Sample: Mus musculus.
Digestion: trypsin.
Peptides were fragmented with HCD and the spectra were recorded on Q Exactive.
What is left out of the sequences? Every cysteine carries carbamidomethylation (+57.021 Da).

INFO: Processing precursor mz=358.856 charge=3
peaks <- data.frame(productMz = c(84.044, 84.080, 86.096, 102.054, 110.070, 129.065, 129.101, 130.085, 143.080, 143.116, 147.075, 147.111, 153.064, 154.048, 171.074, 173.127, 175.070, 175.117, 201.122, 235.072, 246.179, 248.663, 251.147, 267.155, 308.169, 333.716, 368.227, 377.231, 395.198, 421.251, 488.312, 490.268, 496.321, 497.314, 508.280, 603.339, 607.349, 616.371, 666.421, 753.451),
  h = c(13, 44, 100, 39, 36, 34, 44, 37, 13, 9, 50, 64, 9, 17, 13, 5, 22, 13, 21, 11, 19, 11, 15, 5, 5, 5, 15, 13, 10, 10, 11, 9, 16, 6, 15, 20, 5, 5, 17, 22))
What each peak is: [(147.111, "y1"), (246.179, "y2"), (496.321, "y4"), (248.663, "y4²⁺"), (666.421, "y6"), (333.716, "y6²⁺"), (753.451, "y7"), (377.231, "y7²⁺"), (175.070, "b2"), (129.101, "y1-H2O"), (130.085, "y1-NH3"), (368.227, "y7-H2O²⁺"), (147.075, "a2"), (235.072, "int(SM[Oxidation])"), (251.147, "int(LH)"), (308.169, "int(GLH)"), (395.198, "int(SGLH)"), (421.251, "int(GLHL)"), (84.080, "immonium K-NH3"), (86.096, "immonium L/I"), (110.070, "immonium H")]
Suggested sequence: SSM[Oxidation]SGLHLVK
Chance of being right: 0.90
Alternatives: n/a
Mods: oxidation on M3 | Elemental formula: C45H79N13O15S | Explained intensity: 68% | Bond coverage: 6 of 9 | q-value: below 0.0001 | From protein: Acetyl-CoA carboxylase 1 (Acaca, Q5SWU9) | Neutral mass: 1073.546 Da | Order not shown by the fragments: G5-L6, H7-L8